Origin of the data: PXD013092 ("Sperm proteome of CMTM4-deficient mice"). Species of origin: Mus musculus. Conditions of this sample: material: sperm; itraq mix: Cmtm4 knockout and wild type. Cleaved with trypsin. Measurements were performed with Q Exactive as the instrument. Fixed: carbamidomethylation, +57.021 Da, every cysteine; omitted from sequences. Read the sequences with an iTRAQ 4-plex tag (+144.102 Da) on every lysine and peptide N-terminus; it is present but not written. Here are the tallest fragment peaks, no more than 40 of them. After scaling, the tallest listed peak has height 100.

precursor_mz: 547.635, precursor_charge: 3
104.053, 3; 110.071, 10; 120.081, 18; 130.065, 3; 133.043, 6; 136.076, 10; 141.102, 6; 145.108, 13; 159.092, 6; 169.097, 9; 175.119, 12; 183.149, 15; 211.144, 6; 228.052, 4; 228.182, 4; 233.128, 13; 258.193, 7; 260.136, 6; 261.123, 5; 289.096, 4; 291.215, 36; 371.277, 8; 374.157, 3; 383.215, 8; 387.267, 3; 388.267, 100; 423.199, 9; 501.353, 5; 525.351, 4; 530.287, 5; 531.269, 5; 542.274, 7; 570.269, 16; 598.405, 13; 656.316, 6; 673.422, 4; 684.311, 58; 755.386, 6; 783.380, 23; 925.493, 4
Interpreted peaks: 291.215 -> y1 +K, 388.267 -> y2 +P, 501.353 -> y3 +L, 598.405 -> y4 +P, 260.136 -> b1 +D, 423.199 -> b2 +Y, 570.269 -> b3 +F, 684.311 -> b4 +N, 783.380 -> b5 +V, 542.274 -> a3, 656.316 -> a4, 755.386 -> a5, 183.149 -> int PL-CO, 211.144 -> int PL, 233.128 -> int PY-CO, 261.123 -> int PY, 120.081 -> imm F, 136.076 -> imm Y, 145.108 -> tag ion
Interpretation: DYFNVPYPLPK
Probability correct: 99%
Modified residues: only the fixed ones | Chemical formula: C75[13C]6H117N15[15N]2O19 | Monoisotopic mass: 1639.8854 Da | Intensity explained: 75% | Bonds covered: 9 of 10 | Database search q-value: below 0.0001 | Protein's organism: Mus musculus | Order not shown by the fragments: P6-Y7